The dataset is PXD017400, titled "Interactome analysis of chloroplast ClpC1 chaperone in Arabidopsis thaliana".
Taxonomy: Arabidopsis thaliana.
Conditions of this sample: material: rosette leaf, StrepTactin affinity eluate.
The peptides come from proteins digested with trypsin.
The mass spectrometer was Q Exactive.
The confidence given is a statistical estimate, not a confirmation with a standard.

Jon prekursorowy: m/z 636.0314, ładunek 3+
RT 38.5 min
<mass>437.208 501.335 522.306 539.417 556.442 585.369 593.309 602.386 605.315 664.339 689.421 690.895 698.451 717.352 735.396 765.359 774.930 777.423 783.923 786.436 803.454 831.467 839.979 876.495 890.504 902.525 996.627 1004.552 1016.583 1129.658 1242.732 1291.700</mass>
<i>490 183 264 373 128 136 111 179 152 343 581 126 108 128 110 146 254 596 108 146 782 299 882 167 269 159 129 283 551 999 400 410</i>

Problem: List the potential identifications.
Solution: NLLADHILNVNSTLLQK, probability 0.99

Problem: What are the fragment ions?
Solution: 1129.658 y10, 839.979 y15++, 803.454 y7, 777.423 b7, 689.421 y6, 1016.583 y9, 1242.732 y11, 664.339 b6, 831.467 y15-NH3++, 1004.552 b9, 890.504 b8, 774.930 y14-NH3++, 501.335 y4, 602.386 y5, 902.525 y8, 786.436 y7-NH3, 585.369 y5-NH3

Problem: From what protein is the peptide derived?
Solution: 16S rRNA processing protein RimM family (C24_LOCUS24707, A0A5S9YCN4), residues 320 to 336 (not unique: other genes encoding it, 3).

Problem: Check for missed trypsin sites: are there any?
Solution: No.

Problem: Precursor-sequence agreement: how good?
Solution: theoretical_mz=636.0301; error=+2.1 ppm.